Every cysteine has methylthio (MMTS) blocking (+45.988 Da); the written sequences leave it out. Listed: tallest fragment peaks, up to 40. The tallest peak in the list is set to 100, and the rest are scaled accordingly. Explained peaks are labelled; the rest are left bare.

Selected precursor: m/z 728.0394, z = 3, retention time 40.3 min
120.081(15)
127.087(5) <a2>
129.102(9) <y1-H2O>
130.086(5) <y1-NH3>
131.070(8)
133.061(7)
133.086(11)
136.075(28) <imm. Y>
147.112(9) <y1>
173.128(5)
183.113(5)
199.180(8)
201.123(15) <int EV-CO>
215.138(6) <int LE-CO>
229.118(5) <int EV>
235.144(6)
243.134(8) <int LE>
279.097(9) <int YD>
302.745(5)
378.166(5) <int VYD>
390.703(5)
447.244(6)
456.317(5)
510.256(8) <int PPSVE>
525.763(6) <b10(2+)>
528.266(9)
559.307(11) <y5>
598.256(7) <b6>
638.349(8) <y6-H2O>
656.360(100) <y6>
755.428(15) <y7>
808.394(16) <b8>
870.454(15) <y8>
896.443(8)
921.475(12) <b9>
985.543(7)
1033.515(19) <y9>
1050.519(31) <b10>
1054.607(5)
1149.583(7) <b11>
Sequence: GPN[+0.9840]GRDPLLEVYDVPPSVEK
P(correct): 0.90
Modifications: deamidation on N3
Formula: C97H152N24O33
Calculated mass: 2181.0954 Da
Error: +0.5 ppm
Matched intensity: 76%
Cleavages seen: 10 of 19
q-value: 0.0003
Source protein: Breast cancer anti-estrogen resistance protein 1 (BCAR1, P56945)
Location: 276-295
Residues whose order the peaks leave open: G1-D6, P7-L8, P16-E19

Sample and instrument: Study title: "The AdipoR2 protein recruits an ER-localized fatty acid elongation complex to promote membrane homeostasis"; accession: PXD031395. The study covers Caenorhabditis elegans and Homo sapiens. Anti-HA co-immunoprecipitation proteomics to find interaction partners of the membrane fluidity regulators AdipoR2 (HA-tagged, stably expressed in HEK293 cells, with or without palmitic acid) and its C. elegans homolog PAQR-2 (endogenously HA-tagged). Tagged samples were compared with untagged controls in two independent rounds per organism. Sample details: strain: HEK293; material: cells; extract: anti-HA immunoprecipitate; method: Q Exactive HF, HCD. Proteins were subjected to digestion with trypsin. The fragmentation method was HCD.